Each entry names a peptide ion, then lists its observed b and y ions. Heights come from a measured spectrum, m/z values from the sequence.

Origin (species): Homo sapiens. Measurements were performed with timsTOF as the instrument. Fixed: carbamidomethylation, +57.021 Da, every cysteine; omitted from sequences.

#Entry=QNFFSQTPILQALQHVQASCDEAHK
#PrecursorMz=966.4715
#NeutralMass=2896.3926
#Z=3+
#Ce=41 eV
ProductMz	Abundance	assignment
355.209	62	y_3
390.177	73	b_3
484.251	70	y_4
537.246	62	b_4
572.756	61	y_10(2+)
599.278	49	y_5
624.278	63	b_5
641.286	100	y_11(2+)
705.315	24	y_12(2+)
752.336	50	b_6
797.376	64	y_14(2+)
853.384	24	b_7
974.489	71	y_17(2+)
1023.015	68	y_18(2+)
1073.539	49	y_19(2+)
1176.605	49	b_10
1281.564	38	y_11
1328.153	30	y_23(2+)

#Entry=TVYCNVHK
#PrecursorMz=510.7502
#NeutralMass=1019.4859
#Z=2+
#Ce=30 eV
ProductMz	Abundance	assignment
284.172	67	y_2
383.240	16	y_3
497.283	36	y_4
638.260	13	b_5
657.314	30	y_5
820.377	100	y_6
919.445	15	y_7

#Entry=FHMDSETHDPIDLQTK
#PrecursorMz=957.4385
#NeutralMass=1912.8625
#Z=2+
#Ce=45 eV
ProductMz	Abundance	assignment
248.160	83	y_2
285.135	88	b_2
376.219	63	y_3
416.175	50	b_3
489.303	43	y_4
531.202	79	b_4
604.330	100	y_5
618.234	20	b_5
717.414	60	y_6
747.277	56	b_6
814.467	97	y_7
848.324	17	b_7
929.494	73	y_8
985.383	57	b_8
1066.553	22	y_9
1100.410	76	b_9
1167.600	21	y_10
1296.643	11	y_11
1383.675	24	y_12
1425.574	18	b_12
1538.658	8	b_13
1666.717	35	b_14

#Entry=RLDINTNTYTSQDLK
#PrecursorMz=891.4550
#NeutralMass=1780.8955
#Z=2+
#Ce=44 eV
ProductMz	Abundance	assignment
260.197	89	y_2
375.224	100	y_3
385.219	56	b_3
503.282	68	y_4
590.314	51	y_5
612.346	56	b_5
691.362	79	y_6
827.437	47	b_7
1091.548	35	b_9

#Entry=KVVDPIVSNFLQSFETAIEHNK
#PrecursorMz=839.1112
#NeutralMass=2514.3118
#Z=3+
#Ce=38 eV
ProductMz	Abundance	assignment
442.266	80	b_4
527.257	14	y_4
652.403	13	b_6
711.378	100	y_6
751.471	90	b_7
812.426	77	y_7
838.503	62	b_8
941.469	90	y_8
1175.569	73	y_10
1212.699	87	b_11
1303.628	79	y_11

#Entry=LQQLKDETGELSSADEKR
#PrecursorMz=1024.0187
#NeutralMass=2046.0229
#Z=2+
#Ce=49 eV
ProductMz	Abundance	assignment
242.150	91	b_2
303.214	82	y_2
370.208	89	b_3
432.257	70	y_3
483.293	46	b_4
547.283	29	y_4
705.353	48	y_6
726.414	60	b_6
792.385	19	y_7
905.469	49	y_8
956.505	40	b_8
1034.511	25	y_9
1091.533	30	y_10
1142.569	19	b_10
1192.580	30	y_11
1321.623	100	y_12
1436.650	43	y_13

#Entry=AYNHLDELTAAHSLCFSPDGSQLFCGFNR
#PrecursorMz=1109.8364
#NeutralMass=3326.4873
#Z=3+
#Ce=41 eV
ProductMz	Abundance	assignment
400.679	100	y_6(2+)
436.230	76	y_3
486.210	68	b_4
653.282	45	y_5
800.351	71	y_6
965.941	62	b_17(2+)
1071.981	78	b_19(2+)
1100.492	67	y_19(2+)
1186.531	57	y_21(2+)
1199.569	36	b_11